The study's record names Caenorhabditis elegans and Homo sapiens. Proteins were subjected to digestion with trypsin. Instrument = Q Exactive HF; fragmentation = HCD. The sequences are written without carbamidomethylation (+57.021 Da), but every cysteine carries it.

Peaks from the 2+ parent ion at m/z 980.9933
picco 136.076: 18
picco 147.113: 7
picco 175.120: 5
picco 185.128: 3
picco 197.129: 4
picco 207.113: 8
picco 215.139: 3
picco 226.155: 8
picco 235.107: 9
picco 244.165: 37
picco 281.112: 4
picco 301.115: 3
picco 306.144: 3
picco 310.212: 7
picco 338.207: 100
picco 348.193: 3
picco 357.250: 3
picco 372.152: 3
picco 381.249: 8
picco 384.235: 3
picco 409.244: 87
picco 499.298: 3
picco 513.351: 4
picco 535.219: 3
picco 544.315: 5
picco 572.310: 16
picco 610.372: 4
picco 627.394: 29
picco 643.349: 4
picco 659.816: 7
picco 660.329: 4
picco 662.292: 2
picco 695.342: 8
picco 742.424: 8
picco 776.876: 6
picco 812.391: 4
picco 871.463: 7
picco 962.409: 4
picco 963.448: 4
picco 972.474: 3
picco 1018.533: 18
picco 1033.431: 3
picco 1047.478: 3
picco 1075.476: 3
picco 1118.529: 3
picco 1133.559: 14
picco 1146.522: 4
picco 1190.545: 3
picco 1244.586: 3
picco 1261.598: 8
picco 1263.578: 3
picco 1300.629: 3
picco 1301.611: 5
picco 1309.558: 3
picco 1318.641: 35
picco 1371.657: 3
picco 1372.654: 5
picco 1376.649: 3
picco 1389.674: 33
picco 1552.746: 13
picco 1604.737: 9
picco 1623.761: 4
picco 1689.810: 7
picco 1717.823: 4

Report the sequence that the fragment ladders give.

Precursor m/z 980.9933 at 2+ works out to 1959.972 Da neutral mass.

y series from the C-terminal end, starting value H2O + H+ (19.018):
y1 147.113: +128.095 = K
y2 244.165: +97.052 = P
y3 357.250: +113.085 = L/I
y4 513.351: +156.101 = R
y5 627.394: +114.043 = N
y6 742.424: +115.030 = D
y7 871.463: +129.039 = E
y8 1018.533: +147.070 = F
y9 1133.559: +115.026 = D
y11 1318.641: +185.082 = possibly A + N, or G + Q (order not shown)
y12 1389.674: +71.033 = A
y13 1552.746: +163.072 = Y
End of the y ladder to MH+: 408.23 = a stretch of undetermined residues

b series | from N-terminus | start H+ (1.007):
b? 338.207: +337.200 = a stretch of undetermined residues
b? 409.244: +71.037 = A
b? 572.310: +163.066 = Y
b? 643.349: +71.039 = A
b? 1604.737: +961.388 = a stretch of undetermined residues
b? 1717.823: +113.086 = L/I
From the final b ion to the full peptide (MH+, water subtracted): 225.15 = possibly K + P (order not shown)

Partial sequence: [gap 337.200]AYA[gap 185.082]DFEDNRLPK. L stands for leucine or isoleucine, which have the same mass.

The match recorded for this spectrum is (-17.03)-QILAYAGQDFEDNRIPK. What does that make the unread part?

The gap of 337.200 is (-17.03)-QIL, calculated 337.200.
The gap of 185.082 is GQ, calculated 185.080.
Its calculated mass is 1959.969 Da, and the precursor gives 1959.972.

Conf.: firm, 99%
Annotation: 147.113: y1 +K, 244.165: y2 +P, 357.250: y3 +I, 513.351: y4 +R, 627.394: y5 +N, 742.424: y6 +D, 871.463: y7 +E, 1018.533: y8 +F, 1133.559: y9 +D, 1318.641: y11 +GQ, 1389.674: y12 +A, 695.342: y12(2+), 1552.746: y13 +Y, 776.876: y13(2+), 812.391: y14(2+) +A, 338.207: b3 +(-17.03)-QIL, 409.244: b4 +A, 572.310: b5 +Y, 643.349: b6 +A, 1604.737: b14, 1717.823: b15 +I, 226.155: y2-H2O, 610.372: y5-NH3, 1244.586: y10-NH3, 1300.629: y11-H2O, 1301.611: y11-NH3, 1371.657: y12-H2O, 1372.654: y12-NH3, 207.113: b2-H2O, 197.129: a2, 310.212: a3, 381.249: a4, 544.315: a5, 972.474: p-NH3(2+), 185.128: LA internal, 235.107: AY internal, 301.115: GQD internal, 306.144: AYA internal, 348.193: LAY internal, 372.152: AGQD internal, 384.235: NRI internal, 136.076: imm Y